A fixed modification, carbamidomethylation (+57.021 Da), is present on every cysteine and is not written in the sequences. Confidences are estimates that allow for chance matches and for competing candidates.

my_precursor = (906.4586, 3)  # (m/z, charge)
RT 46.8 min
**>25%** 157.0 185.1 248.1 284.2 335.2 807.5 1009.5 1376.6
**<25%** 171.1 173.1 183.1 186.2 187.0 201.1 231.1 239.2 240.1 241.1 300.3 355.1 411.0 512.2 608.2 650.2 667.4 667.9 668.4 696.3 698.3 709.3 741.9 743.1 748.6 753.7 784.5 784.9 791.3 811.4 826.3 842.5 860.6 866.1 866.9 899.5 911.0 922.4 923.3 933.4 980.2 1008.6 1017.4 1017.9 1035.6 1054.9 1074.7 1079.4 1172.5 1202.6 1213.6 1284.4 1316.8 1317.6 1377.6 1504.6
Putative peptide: AIVAESLNNTSIKGFYSN[+0.9840]GAASSVSTK
How sure: 98%
Formula: C117H189N31O43
Calculated monoisotopic mass: 2716.3556 Da
Precursor error: -0.6 ppm
Protein match: Replication factor C subunit 1 (RFC1, P35251)
Neutral mass: 2716.354 Da
Order not shown by the fragments: A1-I2, E5-L7, N8-I12, G14-F15, G19-A21, S22-V24, T26-K27
Interpreted peaks: 248.1: y2; 335.2: y3; 608.2: y6; 807.5: y9; 922.4: y10; 1009.5: y11; 1172.5: y12; 1376.6: y14; 1504.6: y15; 1017.4: y20 2+; 185.1: b2; 284.2: b3; 355.1: b4; 1213.6: b12; 231.1: y2-NH3; 1008.6: y20-H2O 2+; 157.0: a2; 1377.6: y14 isotope

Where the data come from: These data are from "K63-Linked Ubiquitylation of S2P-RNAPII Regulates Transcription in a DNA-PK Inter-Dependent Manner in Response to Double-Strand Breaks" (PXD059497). The analysed material came from Homo sapiens. Recorded for this sample: strain: U2OS; material: cell lysate immunoprecipitate; treatment: neocarzinostatin; time: 2 h; antibody: control IgG; extract: immunoprecipitation, on-bead digestion. The digestion used trypsin. Peptides were fragmented with HCD and the spectra were recorded on Orbitrap Fusion Lumos. Fragment masses are of low resolution, good to about 0.5 m/z.